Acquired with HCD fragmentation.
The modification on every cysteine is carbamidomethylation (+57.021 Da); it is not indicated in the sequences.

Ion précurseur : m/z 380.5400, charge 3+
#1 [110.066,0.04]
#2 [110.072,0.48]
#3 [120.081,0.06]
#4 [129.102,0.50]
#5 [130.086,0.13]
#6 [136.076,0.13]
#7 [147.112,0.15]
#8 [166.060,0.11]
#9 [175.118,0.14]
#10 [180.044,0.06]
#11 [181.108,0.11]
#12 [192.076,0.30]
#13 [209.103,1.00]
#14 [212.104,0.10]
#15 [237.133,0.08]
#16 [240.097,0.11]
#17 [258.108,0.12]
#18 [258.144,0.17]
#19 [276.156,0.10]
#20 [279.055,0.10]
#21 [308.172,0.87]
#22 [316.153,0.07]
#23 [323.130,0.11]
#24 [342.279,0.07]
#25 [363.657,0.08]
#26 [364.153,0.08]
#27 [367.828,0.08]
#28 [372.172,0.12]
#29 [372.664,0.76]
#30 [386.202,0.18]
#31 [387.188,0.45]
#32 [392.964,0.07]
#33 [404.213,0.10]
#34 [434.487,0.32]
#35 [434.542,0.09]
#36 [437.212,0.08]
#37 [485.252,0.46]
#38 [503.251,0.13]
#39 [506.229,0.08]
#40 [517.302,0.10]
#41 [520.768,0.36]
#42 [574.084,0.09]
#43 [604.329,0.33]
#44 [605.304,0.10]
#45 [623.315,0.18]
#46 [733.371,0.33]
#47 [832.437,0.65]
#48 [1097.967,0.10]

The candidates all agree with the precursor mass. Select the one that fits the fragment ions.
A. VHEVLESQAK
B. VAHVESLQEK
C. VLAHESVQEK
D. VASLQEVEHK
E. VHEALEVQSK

(B)
For the b and y ions, the match counts are 3 for A, 11 for B, 4 for C, 4 for D and 4 for E.

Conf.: 99%
Peak identities: 110.07 [imm. H]; 129.10 [y1-H2O+]; 130.09 [y1-NH3+]; 147.11 [y1+]; 181.11 [internal-AH-CO]; 209.10 [internal-AH]; 237.13 [internal-HV]; 240.10 [internal-QE-H2O]; 258.11 [internal-QE]; 258.14 [y2-H2O+]; 276.16 [y2+]; 308.17 [b3+]; 386.20 [y3-H2O+]; 387.19 [y3-NH3+]; 404.21 [y3+]; 437.21 [internal-AHVE]; 485.25 [y8++]; 517.30 [y4+]; 520.77 [y9++]; 604.33 [y5+]; 605.30 [b6-H2O+]; 623.32 [b6+]; 733.37 [y6+]; 832.44 [y7+]